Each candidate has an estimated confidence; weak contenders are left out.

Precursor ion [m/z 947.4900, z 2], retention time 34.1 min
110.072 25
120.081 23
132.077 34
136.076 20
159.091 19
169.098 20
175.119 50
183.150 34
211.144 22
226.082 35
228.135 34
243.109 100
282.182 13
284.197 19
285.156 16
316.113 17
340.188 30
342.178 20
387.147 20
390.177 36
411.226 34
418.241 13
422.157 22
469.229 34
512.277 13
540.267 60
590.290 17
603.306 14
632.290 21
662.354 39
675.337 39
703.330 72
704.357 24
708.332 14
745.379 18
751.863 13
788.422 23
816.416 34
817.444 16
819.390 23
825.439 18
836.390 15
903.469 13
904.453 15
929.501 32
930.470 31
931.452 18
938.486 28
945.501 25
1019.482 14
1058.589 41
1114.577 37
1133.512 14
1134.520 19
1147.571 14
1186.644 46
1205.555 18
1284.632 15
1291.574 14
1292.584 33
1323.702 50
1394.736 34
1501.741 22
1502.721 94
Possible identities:
- EDAALAHQLQITGEIER (high)
Elemental formula: C80H132N24O29
Explained intensity: 26%
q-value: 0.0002
Fragment annotation:
110.072 → H immonium
175.119 → y1
316.113 → b3
387.147 → b4
603.306 → y5
662.354 → y11++
704.357 → y6
708.332 → b7
817.444 → y7
836.390 → b8
938.486 → prec-H2O++
945.501 → y8
1058.589 → y9
1186.644 → y10
1323.702 → y11
1394.736 → y12
Likely co-fragmented peptide: NQFPLSADDENEIATAR, charge 2, m/z 945.95; its peaks: b2 243.109, b3 390.177, y4 418.241, y10 1133.512, y12 1291.574

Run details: Proteins were proteolysed with trypsin. The mass spectrometer used for acquisition was Q Exactive.